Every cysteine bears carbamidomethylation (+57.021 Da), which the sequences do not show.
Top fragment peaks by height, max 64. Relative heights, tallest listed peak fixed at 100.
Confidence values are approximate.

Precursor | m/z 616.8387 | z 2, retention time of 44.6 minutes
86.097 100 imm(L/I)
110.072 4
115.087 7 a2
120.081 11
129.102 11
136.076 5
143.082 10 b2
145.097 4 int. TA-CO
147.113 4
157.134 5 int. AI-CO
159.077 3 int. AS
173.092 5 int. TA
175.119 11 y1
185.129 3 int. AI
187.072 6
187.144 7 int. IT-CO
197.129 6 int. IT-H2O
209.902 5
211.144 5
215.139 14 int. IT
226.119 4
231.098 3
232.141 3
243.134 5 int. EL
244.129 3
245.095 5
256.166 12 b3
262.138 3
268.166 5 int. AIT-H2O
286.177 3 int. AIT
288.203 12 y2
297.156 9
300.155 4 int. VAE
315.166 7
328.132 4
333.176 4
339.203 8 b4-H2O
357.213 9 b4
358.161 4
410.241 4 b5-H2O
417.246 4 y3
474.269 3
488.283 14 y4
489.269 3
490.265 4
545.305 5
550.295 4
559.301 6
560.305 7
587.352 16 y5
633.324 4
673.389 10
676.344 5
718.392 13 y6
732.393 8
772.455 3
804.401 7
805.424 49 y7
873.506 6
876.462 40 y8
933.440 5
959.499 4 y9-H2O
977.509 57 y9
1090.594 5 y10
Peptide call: AAITASMVAELR
Confidence in the match: very strong, 99%
Could also be: none in contention
Molecular formula: C52H93N15O17S
Theoretical neutral mass: 1231.6595 Da
Error: +2.7 ppm
Intensity explained: 71%
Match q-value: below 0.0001
Protein: Elongation factor Ts (tsf, Q0KA17)
Position in protein: 2-13
Organism: Cupriavidus necator
Order not shown by the fragments: none
Probable second peptide in the scan: FKDEIVPM[+15.9949]TVLAGVADK/3 at m/z 617.00, with 147.113 -> y1, 262.138 -> y2, 333.176 -> y3, 489.269 -> y5, 560.305 -> y6, 633.324 -> b5, 673.389 -> y7, 732.393 -> b6, 772.455 -> y8, 873.506 -> y9

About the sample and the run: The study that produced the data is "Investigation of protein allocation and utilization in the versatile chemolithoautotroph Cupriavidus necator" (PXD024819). The origin of the sample is Cupriavidus necator H16. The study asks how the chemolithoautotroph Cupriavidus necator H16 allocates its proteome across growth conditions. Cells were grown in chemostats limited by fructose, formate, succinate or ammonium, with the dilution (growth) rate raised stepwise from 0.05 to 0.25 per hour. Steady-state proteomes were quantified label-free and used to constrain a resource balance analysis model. The sample: strain: H16 (DSM 428); genome: GCA_000009285.2; material: whole cells; setting: chemostat steady state; medium: minimal medium, ammonium limitation (fructose carbon source); dilution rate: 0.25 per hour. Peptides were produced with trypsin as the protease. The peptide ions were fragmented by HCD; the mass spectrometer was Q Exactive HF.